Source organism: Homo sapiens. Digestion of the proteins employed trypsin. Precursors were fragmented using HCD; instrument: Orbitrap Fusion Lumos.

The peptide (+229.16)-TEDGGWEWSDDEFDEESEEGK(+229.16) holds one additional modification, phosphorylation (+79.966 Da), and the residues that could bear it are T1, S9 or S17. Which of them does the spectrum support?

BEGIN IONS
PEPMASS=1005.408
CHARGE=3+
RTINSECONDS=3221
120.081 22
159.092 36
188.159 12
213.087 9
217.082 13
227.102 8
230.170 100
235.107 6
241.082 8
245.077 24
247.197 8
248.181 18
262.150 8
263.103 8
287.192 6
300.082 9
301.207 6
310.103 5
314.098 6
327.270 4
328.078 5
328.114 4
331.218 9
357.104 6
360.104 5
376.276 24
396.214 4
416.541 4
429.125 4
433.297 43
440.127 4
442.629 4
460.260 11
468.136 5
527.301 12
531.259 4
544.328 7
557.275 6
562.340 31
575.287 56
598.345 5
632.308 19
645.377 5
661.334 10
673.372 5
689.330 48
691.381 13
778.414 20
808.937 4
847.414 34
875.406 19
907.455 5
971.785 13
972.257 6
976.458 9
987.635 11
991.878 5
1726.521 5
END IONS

ion(s): b(3) at 575.287, b(5) at 689.330 and b(6) at 875.406 | fits: S9 | does not fit: T1. The modification must be on S9, not on S17, to fit y(5) at 778.414 and y(6) at 907.455. Assigned site S9: (+229.16)-TEDGGWEWS(+79.97)DDEFDEESEEGK(+229.16).

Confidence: 0.99
Assignments:
- y(1), 376.276
- y(2), 433.297
- y(3), 562.340
- y(4), 691.381
- y(5), 778.414
- y(6), 907.455
- b(1), 331.218
- b(2), 460.260
- b(3), 575.287
- b(4), 632.308
- b(5), 689.330
- b(6), 875.406
- y(3)-H2O, 544.328
- y(4)-H2O, 673.372
- b(3)-H2O, 557.275
- a(5), 661.334
- a(6), 847.414
- internal ES, 217.082
- internal FD-CO, 235.107
- internal ED, 245.077
- internal FD, 263.103
- internal DDE, 360.104
- immonium F, 120.081
- immonium W, 159.092
- tag ion, 230.170